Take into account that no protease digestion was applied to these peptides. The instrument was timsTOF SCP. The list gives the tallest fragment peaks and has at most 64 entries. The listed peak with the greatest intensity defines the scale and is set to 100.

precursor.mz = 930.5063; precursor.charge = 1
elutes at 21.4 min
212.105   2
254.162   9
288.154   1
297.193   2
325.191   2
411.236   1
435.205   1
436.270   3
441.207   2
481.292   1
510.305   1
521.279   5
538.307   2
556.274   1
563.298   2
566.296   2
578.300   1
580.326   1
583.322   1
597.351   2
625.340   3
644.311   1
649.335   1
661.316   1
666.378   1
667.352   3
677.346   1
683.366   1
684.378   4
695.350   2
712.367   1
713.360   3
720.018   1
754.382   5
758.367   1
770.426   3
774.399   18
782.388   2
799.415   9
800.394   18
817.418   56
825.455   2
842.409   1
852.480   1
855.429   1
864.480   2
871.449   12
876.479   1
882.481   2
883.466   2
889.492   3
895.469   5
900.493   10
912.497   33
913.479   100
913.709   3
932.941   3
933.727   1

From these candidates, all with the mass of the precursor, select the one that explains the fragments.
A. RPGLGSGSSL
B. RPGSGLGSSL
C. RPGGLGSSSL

Choose C, RPGGLGSSSL. Matched fragment ions of the b and y series: 7 for A, 6 for B and 9 for C.

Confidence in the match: near certain
Peaks accounted for:
563.298,y6
677.346,y8
774.399,y9
254.162,b2
481.292,b5
538.307,b6
625.340,b7
712.367,b8
799.415,b9
288.154,y3-H2O
521.279,b6-NH3
695.350,b8-NH3
782.388,b9-NH3
597.351,a7
684.378,a8
912.497,p-H2O
913.479,p-NH3
212.105,internal-PGG
325.191,internal-PGGL